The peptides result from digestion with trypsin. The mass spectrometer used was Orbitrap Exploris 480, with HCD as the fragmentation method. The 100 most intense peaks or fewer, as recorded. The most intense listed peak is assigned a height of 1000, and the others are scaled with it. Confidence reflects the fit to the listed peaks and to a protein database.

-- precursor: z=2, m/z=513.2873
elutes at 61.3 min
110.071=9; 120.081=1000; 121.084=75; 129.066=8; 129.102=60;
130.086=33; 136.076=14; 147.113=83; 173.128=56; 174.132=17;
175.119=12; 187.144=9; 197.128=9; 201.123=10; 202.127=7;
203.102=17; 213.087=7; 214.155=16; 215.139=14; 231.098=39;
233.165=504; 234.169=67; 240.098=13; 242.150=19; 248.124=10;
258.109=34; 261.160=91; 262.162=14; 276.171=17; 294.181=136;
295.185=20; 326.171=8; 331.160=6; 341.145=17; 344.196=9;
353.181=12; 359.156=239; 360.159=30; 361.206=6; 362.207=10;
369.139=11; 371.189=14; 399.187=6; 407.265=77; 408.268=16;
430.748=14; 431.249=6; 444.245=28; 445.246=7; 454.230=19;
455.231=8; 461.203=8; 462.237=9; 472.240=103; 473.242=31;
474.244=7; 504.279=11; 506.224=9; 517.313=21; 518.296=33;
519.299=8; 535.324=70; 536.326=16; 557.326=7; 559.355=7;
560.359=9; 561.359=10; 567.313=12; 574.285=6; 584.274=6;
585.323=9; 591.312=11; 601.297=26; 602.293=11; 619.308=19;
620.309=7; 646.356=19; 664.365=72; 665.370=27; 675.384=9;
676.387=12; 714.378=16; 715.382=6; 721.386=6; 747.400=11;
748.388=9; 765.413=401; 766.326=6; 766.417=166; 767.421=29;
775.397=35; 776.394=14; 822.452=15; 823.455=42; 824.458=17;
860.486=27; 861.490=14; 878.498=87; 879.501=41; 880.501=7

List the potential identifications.
FLTEQIFK [almost certain]

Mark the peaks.
120.081 -> imm F; 121.084 -> imm F 13C; 129.102 -> y(1)-H2O; 130.086 -> y(1)-NH3; 147.113 -> y(1); 187.144 -> LT-CO internal; 197.128 -> LT-H2O internal; 203.102 -> TE-CO internal; 213.087 -> TE-H2O internal; 214.155 -> QI-CO internal; 215.139 -> LT internal; 231.098 -> TE internal; 233.165 -> a(2); 234.169 -> a(2) 13C; 240.098 -> EQ-H2O internal; 242.150 -> QI internal; 258.109 -> EQ internal; 261.160 -> b(2); 262.162 -> b(2) 13C; 276.171 -> y(2)-H2O; 294.181 -> y(2); 295.185 -> y(2) 13C; 341.145 -> TEQ-H2O internal; 344.196 -> b(3)-H2O; 359.156 -> TEQ internal; 360.159 -> TEQ internal 13C; 362.207 -> b(3); 407.265 -> y(3); 408.268 -> y(3) 13C; 430.748 -> y(7)-H2O++; 431.249 -> y(7)-H2O++ 13C; 472.240 -> LTEQ internal; 473.242 -> LTEQ internal 13C; 474.244 -> LTEQ internal 13C2; 504.279 -> p-H2O++; 517.313 -> y(4)-H2O; 518.296 -> y(4)-NH3; 519.299 -> y(4)-NH3 13C; 535.324 -> y(4); 536.326 -> y(4) 13C; 591.312 -> a(5); 601.297 -> b(5)-H2O; 619.308 -> b(5); 620.309 -> b(5) 13C; 646.356 -> y(5)-H2O; 664.365 -> y(5); 665.370 -> y(5) 13C; 714.378 -> b(6)-H2O; 715.382 -> b(6)-H2O 13C; 747.400 -> y(6)-H2O; 748.388 -> y(6)-NH3; 765.413 -> y(6); 766.417 -> y(6) 13C; 767.421 -> y(6) 13C2; 860.486 -> y(7)-H2O; 861.490 -> y(7)-H2O 13C; 878.498 -> y(7); 879.501 -> y(7) 13C; 880.501 -> y(7) 13C2

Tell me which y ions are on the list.
y1, y2, y3, y4, y5, y6 and y7.

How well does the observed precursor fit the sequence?
The theoretical value, m/z 513.2869, yields a relative error of +0.7 ppm.

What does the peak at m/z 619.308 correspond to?
You are looking at b(5) at m/z 619.308, which corresponds to the first 5 residues (FLTEQ), charge 1+.

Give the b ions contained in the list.
b2, b3 and b5.